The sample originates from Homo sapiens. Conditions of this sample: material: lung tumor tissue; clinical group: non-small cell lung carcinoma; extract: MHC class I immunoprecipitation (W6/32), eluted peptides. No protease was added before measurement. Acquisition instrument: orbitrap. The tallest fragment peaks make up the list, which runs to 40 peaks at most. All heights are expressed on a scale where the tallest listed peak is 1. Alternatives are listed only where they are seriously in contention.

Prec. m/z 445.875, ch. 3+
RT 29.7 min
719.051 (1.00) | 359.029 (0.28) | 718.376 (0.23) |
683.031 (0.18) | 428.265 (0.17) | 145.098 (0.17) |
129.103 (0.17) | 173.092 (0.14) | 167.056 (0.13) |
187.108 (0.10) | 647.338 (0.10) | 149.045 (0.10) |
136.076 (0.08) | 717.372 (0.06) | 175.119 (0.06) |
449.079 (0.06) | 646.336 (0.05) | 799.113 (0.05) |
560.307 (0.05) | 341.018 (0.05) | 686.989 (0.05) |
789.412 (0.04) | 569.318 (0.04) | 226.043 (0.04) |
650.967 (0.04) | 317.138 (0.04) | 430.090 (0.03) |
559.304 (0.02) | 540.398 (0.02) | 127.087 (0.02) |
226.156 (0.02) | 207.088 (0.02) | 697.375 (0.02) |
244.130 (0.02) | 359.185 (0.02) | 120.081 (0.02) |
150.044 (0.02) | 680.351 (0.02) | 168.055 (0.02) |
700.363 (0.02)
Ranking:
- DVYNM[+15.9949]QSGIHR [probable]
Modifications: oxidation on M5; Formula: C55H86N18O19S; Calculated monoisotopic mass: 1334.6037 Da; Intensity explained: 8%; Bonds covered: 3 of 10; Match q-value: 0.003; Protein: WD repeat-containing protein 36 (WDR36, Q8NI36); Position in protein: 463-473; Observed mass: 1334.603 Da
Labelled peaks: 187.108 (a2), 136.076 (immonium Y), 175.119 (y1), 569.318 (y5), 697.375 (y6), 680.351 (y6-NH3)